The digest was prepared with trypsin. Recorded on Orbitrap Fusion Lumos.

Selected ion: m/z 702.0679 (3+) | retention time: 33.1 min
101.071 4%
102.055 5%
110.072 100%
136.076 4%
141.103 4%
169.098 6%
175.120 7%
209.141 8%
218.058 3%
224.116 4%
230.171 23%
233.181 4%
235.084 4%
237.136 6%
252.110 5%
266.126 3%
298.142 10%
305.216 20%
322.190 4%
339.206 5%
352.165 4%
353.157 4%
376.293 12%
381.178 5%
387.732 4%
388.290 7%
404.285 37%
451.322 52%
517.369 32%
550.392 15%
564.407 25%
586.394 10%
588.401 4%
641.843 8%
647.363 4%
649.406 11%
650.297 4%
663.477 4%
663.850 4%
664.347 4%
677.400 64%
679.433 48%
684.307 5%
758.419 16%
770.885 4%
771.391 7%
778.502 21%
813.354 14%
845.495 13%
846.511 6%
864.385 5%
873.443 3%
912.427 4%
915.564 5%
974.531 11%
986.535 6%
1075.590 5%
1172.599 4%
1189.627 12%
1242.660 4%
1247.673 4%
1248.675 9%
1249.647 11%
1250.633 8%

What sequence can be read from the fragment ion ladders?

The precursor ion at m/z 702.0679 carries charge 3+, so its neutral mass is 2103.182 Da.

The y ions, taken from the C-terminus, build up from water plus a proton (19.018):
y1 451.322: +432.304 = K(+304.21)
y2 564.407: +113.085 = L/I
y3 679.433: +115.026 = D
y4 778.502: +99.069 = V
y5 915.564: +137.062 = H
Difference between MH+ and the last y ion: 1188.63 = an unread stretch

b ladder (N-terminus first), start = proton (1.007):
b1 404.285: +403.278 = V with the terminal +304.21
b2 517.369: +113.084 = L/I
b3 677.400: +160.031 = C(+57.02)
b5 845.495: +168.095 = a gap, perhaps A + P
b6 974.531: +129.036 = E
b7 1075.590: +101.059 = T
b8 1189.627: +114.037 = N

The steps fix [TMTpro]-VLC[Carbamidomethyl][gap 168.095]ETNHVDLK[TMTpro], where a mass stands for residues that they leave open. L stands for leucine or isoleucine, which have the same mass.

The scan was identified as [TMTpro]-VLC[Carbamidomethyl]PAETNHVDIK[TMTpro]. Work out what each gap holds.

PA accounts for the 168.095 gap (calc. 168.090).
Its calculated mass is 2103.164 Da, and the precursor gives 2103.182.

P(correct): 0.99
Marked peaks:
102.055	imm(E)
110.072	imm(H)
141.103	PA-CO internal
169.098	PA internal
209.141	HV-CO internal
224.116	NH-CO internal
237.136	HV internal
252.110	NH internal
298.142	PAE internal
305.216	intact tag
352.165	HVD internal
353.157	TNH internal
376.293	a1
404.285	b1
451.322	y1
517.369	b2
564.407	y2
649.406	a3
663.850	b9²⁺
664.347	b9²⁺ iso1
677.400	b3
679.433	y3
778.502	y4
845.495	b5
915.564	y5
974.531	b6
1075.590	b7
1172.599	b8-NH3
1189.627	b8
1242.660	y8-NH3